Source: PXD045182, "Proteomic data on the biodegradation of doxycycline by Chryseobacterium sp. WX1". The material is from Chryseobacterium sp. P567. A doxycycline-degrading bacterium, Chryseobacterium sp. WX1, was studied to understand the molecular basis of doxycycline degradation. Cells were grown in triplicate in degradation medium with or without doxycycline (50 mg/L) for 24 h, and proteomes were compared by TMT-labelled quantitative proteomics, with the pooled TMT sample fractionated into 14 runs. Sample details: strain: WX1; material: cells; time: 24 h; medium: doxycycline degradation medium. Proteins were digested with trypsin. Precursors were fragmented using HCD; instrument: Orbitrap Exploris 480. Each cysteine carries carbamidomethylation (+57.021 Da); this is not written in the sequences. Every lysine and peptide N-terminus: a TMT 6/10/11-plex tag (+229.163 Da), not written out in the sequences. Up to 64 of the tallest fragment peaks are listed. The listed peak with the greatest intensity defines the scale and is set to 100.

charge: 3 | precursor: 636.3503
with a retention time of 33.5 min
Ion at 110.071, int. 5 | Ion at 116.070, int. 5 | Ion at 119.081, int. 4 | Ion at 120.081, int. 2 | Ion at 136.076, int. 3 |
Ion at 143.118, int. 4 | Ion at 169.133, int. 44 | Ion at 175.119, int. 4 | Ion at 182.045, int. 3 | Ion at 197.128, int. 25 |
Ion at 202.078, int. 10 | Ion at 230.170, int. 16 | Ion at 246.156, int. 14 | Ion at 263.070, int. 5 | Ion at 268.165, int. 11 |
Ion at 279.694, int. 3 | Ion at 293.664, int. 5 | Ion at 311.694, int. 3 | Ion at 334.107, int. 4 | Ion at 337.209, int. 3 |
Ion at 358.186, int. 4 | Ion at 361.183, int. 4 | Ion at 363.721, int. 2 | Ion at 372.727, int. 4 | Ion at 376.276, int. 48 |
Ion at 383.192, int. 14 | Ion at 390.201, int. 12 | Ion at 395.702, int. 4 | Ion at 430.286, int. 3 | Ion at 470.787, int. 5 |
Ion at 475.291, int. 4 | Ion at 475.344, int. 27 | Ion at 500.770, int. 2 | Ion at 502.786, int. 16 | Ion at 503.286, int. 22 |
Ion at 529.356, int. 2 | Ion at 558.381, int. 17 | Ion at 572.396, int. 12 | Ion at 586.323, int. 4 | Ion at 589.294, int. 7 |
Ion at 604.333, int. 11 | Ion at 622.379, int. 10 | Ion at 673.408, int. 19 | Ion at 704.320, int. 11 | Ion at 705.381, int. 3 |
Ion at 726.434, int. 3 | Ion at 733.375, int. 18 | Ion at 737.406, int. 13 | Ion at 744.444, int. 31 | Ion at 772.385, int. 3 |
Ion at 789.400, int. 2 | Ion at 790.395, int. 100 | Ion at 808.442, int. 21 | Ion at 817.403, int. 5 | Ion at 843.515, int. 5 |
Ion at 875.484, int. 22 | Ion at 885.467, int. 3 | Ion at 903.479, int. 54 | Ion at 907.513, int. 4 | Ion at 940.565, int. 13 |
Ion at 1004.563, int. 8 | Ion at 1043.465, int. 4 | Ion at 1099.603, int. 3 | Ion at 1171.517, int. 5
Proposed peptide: CITEGIPVADM(ox)VK
Confidence: very high, 99%
Alternatives: nothing close
PTMs: oxidation on M11
Precursor error: -1.0 ppm
Explained intensity: 82%
Bond coverage: 12 of 12
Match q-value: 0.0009
Specificity: one end was not made by the enzyme
Order taken from the database: none
Matched peaks:
Ion at 110.071, int. 5 (unassigned) | Ion at 116.070, int. 5 (unassigned) | Ion at 119.081, int. 4 (unassigned) | Ion at 120.081, int. 2 (unassigned) | Ion at 136.076, int. 3 (unassigned) |
Ion at 143.118, int. 4 (unassigned) | Ion at 169.133, int. 44 (internal-PV-CO) | Ion at 175.119, int. 4 (unassigned) | Ion at 182.045, int. 3 (unassigned) | Ion at 197.128, int. 25 (internal-PV) |
Ion at 202.078, int. 10 (unassigned) | Ion at 230.170, int. 16 (whole tag) | Ion at 246.156, int. 14 (unassigned) | Ion at 263.070, int. 5 (internal-DM(ox)) | Ion at 268.165, int. 11 (internal-GIP) |
Ion at 279.694, int. 3 (y3-CH4SO++) | Ion at 293.664, int. 5 (unassigned) | Ion at 311.694, int. 3 (y3++) | Ion at 334.107, int. 4 (internal-ADM(ox)) | Ion at 337.209, int. 3 (unassigned) |
Ion at 358.186, int. 4 (unassigned) | Ion at 361.183, int. 4 (unassigned) | Ion at 363.721, int. 2 (unassigned) | Ion at 372.727, int. 4 (unassigned) | Ion at 376.276, int. 48 (y1) |
Ion at 383.192, int. 14 (internal-PVAD) | Ion at 390.201, int. 12 (b1) | Ion at 395.702, int. 4 (unassigned) | Ion at 430.286, int. 3 (unassigned) | Ion at 470.787, int. 5 (y7-CH4SO++) |
Ion at 475.291, int. 4 (a2) | Ion at 475.344, int. 27 (y2) | Ion at 500.770, int. 2 (unassigned) | Ion at 502.786, int. 16 (y7++) | Ion at 503.286, int. 22 (b2) |
Ion at 529.356, int. 2 (unassigned) | Ion at 558.381, int. 17 (y3-CH4SO) | Ion at 572.396, int. 12 (unassigned) | Ion at 586.323, int. 4 (b3-H2O) | Ion at 589.294, int. 7 (unassigned) |
Ion at 604.333, int. 11 (b3) | Ion at 622.379, int. 10 (y3) | Ion at 673.408, int. 19 (y4-CH4SO) | Ion at 704.320, int. 11 (unassigned) | Ion at 705.381, int. 3 (a4) |
Ion at 726.434, int. 3 (unassigned) | Ion at 733.375, int. 18 (b4) | Ion at 737.406, int. 13 (y4) | Ion at 744.444, int. 31 (y5-CH4SO) | Ion at 772.385, int. 3 (b5-H2O) |
Ion at 789.400, int. 2 (unassigned) | Ion at 790.395, int. 100 (b5) | Ion at 808.442, int. 21 (y5) | Ion at 817.403, int. 5 (unassigned) | Ion at 843.515, int. 5 (y6-CH4SO) |
Ion at 875.484, int. 22 (a6) | Ion at 885.467, int. 3 (b6-H2O) | Ion at 903.479, int. 54 (b6) | Ion at 907.513, int. 4 (y6) | Ion at 940.565, int. 13 (y7-CH4SO) |
Ion at 1004.563, int. 8 (y7) | Ion at 1043.465, int. 4 (unassigned) | Ion at 1099.603, int. 3 (b8) | Ion at 1171.517, int. 5 (unassigned)